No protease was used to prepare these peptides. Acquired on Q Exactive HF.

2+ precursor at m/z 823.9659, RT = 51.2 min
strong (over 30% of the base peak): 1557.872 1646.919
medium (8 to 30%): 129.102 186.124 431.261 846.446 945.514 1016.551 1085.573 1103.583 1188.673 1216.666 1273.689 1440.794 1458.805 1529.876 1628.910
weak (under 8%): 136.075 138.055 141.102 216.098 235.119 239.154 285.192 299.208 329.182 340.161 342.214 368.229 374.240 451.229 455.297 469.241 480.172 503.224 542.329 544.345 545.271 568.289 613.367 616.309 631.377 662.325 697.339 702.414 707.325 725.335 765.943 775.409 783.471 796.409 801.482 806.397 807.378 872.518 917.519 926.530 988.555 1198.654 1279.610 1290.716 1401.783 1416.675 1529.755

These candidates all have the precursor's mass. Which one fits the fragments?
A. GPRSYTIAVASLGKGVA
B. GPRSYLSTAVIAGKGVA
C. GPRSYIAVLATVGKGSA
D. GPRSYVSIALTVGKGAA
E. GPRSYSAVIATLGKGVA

Answer: A, GPRSYTIAVASLGKGVA.

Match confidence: very strong
Identified fragments: 136.075 imm Y; 186.124 int. GK; 285.192 int. KGV; 299.208 int. LGK; 329.182 int. AVAS; 342.214 int. GKGV; 374.240 y4; 431.261 y5; 544.345 y6; 613.367 y7-H2O; 631.377 y7; 662.325 b6; 702.414 y8; 775.409 b7; 783.471 y9-H2O; 801.482 y9; 846.446 b8; 872.518 y10; 917.519 a9; 945.514 b9; 988.555 a10; 1016.551 b10; 1085.573 b11-H2O; 1103.583 b11; 1188.673 a12; 1198.654 b12-H2O; 1216.666 b12; 1273.689 b13; 1401.783 b14; 1440.794 b15-H2O; 1458.805 b15; 1529.876 a16; 1557.872 b16; 1646.919 parent